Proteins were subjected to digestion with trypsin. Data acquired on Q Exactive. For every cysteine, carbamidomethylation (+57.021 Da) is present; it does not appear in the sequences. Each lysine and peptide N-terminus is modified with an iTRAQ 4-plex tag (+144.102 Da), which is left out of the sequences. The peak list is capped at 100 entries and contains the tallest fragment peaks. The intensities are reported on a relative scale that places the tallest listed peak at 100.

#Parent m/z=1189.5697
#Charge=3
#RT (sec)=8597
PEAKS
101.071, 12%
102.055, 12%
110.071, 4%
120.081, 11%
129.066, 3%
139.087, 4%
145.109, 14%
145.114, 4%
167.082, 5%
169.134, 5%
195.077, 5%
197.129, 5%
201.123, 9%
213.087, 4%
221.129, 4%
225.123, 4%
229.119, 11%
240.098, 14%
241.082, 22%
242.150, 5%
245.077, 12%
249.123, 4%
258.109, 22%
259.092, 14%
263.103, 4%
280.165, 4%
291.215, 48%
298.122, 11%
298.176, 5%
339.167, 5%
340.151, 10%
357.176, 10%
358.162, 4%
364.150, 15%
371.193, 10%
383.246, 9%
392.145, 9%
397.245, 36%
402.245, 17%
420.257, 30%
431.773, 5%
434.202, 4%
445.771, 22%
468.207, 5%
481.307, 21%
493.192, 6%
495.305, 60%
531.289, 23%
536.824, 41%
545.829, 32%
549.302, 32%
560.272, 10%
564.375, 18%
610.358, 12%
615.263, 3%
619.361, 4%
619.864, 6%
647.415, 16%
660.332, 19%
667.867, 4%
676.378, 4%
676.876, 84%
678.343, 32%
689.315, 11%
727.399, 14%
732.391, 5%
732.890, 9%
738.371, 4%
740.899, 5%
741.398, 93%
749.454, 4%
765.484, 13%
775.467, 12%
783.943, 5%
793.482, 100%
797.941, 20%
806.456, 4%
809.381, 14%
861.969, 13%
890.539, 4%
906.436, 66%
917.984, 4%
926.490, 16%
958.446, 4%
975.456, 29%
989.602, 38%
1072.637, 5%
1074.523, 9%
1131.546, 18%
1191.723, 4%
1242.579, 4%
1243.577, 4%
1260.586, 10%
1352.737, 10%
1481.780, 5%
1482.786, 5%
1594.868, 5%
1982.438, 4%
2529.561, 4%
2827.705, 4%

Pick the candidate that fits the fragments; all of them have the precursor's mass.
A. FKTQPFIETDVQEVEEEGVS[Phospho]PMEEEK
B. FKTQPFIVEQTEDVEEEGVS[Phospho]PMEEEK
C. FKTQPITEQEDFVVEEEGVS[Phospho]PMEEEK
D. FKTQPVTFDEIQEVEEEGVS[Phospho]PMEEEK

Choice D (FKTQPVTFDEIQEVEEEGVS[Phospho]PMEEEK). Ion matches (b and y): 16 for A, 13 for B, 13 for C and 24 for D.

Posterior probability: 99%
What each peak is: 101.07 -> imm. Q | 102.06 -> imm. E | 120.08 -> imm. F | 145.11 -> cleaved tag | 169.13 -> internal-PV-28 | 197.13 -> internal-PV | 201.12 -> internal-VT | 221.13 -> internal-TF-28 | 229.12 -> internal-EV | 240.10 -> internal-QE-18 | 241.08 -> internal-EE-18 | 242.15 -> internal-IQ | 245.08 -> internal-DE | 249.12 -> internal-TF | 258.11 -> internal-QE | 259.09 -> internal-EE | 263.10 -> internal-FD | 280.17 -> internal-PVT-18 | 291.22 -> y1 | 298.18 -> internal-PVT | 339.17 -> internal-QEV-18 | 340.15 -> internal-DEI-18 | 357.18 -> internal-QEV | 358.16 -> internal-DEI | 364.15 -> internal-TFD | 371.19 -> internal-EIQ | 392.15 -> internal-FDE | 397.25 -> b4(2+) | 402.25 -> y2-18 | 420.26 -> y2 | 445.77 -> b5(2+) | 493.19 -> internal-TFDE | 495.31 -> b6(2+) | 531.29 -> y3-18 | 536.82 -> b7-18(2+) | 545.83 -> b7(2+) | 549.30 -> y3 | 560.27 -> internal-PVTFD | 564.38 -> b2 | 610.36 -> b8-18(2+) | 615.26 -> y9(2+) | 619.36 -> b8(2+) | 619.86 -> b8(2+) iso1 | 647.42 -> b3-18 | 660.33 -> y4-18 | 667.87 -> b9-18(2+) | 676.88 -> b9(2+) | 678.34 -> y4 | 689.32 -> internal-PVTFDE | 732.39 -> b10-18(2+) | 732.89 -> b10-17(2+) | 741.40 -> b10(2+) | 765.48 -> a4 | 775.47 -> b4-18 | 793.48 -> b4 | 797.94 -> b11(2+) | 809.38 -> y5 | 861.97 -> b12(2+) | 890.54 -> b5 | 906.44 -> y6 | 917.98 -> b13-17(2+) | 926.49 -> b13(2+) | 975.46 -> y7-98 | 989.60 -> b6 | 1072.64 -> b7-18 | 1074.52 -> y8-98 | 1131.55 -> y9-98 | 1260.59 -> y10-98 | 1352.74 -> b9 | 1481.78 -> b10 | 1482.79 -> b10 iso1 | 1594.87 -> b11